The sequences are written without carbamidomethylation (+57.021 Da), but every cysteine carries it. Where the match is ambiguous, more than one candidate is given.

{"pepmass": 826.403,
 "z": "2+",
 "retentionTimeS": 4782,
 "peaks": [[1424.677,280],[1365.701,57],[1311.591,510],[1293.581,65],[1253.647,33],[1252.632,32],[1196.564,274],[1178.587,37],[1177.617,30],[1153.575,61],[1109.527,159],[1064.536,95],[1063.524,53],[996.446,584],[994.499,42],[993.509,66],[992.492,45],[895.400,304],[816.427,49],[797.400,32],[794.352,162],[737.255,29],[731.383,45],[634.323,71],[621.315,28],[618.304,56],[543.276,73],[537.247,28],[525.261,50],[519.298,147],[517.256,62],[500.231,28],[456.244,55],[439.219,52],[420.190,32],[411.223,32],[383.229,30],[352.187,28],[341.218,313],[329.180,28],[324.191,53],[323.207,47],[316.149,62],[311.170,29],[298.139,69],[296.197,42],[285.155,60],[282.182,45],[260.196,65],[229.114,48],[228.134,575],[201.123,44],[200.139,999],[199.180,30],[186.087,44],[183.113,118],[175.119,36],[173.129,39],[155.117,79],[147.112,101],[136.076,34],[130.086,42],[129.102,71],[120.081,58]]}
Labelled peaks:
- 129.102: y1-H2O
- 130.086: y1-NH3
- 147.112: y1
- 200.139: a2
- 228.134: b2
- 260.196: y2
- 298.139: internal LDS-H2O
- 316.149: internal LDS
- 323.207: b3-H2O
- 324.191: b3-NH3
- 341.218: b3
- 439.219: b4-NH3
- 456.244: b4
- 519.298: y4
- 525.261: b5-H2O
- 543.276: b5
- 634.323: y5
- 794.352: y6
- 895.400: y7
- 996.446: y8
- 1109.527: y9
- 1196.564: y10
- 1293.581: y11-H2O
- 1311.591: y11
- 1424.677: y12
Suggested sequence: NLLDSLTTCDCVIK 0.99
Chemical formula: C68H118N18O25S2 | Monoisotopic mass: 1650.7957 Da | Explained intensity: 75% | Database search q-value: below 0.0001 | Neutral mass: 1650.791 Da
Probably co-isolated: ISQAVDAGIIFSTDSK, charge 2, m/z 826.43; its peaks: b2 201.123, b3 329.180, y5 537.247, y7 797.400, y11 1153.575, y12 1252.632

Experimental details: Organism: Nasonia vitripennis. The digest was prepared with trypsin. MS used: Q Exactive HF.